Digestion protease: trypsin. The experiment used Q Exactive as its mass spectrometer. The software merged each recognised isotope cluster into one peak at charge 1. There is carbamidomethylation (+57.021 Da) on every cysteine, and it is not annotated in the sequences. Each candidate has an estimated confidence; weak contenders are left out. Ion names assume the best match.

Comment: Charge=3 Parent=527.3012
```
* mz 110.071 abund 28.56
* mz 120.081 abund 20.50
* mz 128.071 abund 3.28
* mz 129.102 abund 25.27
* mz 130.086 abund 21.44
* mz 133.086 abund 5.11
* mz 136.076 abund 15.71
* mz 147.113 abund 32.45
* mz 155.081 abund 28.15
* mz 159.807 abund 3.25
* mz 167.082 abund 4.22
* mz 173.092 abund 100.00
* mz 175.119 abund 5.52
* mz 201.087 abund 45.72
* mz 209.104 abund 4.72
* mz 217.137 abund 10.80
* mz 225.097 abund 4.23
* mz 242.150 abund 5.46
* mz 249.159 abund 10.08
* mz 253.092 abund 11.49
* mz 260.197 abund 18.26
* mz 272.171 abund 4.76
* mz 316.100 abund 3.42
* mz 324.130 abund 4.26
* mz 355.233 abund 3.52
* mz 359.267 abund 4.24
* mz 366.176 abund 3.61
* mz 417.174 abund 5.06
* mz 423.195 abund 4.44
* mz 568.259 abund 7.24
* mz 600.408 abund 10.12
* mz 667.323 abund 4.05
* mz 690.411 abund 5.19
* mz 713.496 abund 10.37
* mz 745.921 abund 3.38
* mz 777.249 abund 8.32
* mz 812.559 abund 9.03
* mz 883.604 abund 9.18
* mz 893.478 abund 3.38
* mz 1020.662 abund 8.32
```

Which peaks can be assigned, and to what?
147.113 = y_1 | 260.197 = y_2 | 359.267 = y_3 | 600.408 = y_5 | 713.496 = y_6 | 812.559 = y_7 | 883.604 = y_8 | 1020.662 = y_9 | 690.411 = y_12(2+) | 201.087 = b_2 | 129.102 = y_1-H2O | 130.086 = y_1-NH3 | 745.921 = y_13-H2O(2+) | 173.092 = a_2 | 209.104 = int HA | 225.097 = int DH-CO | 242.150 = int LQ | 253.092 = int DH | 324.130 = int DHA | 355.233 = int LLQ | 366.176 = int LDH | 110.071 = imm(H)

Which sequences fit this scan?
1) AEMLDHAVLLQVIK, 99%

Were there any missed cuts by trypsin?
Count: 0.

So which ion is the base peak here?
m/z 173.092: a_2, the first 2 residues (AE), charge 1+, minus CO.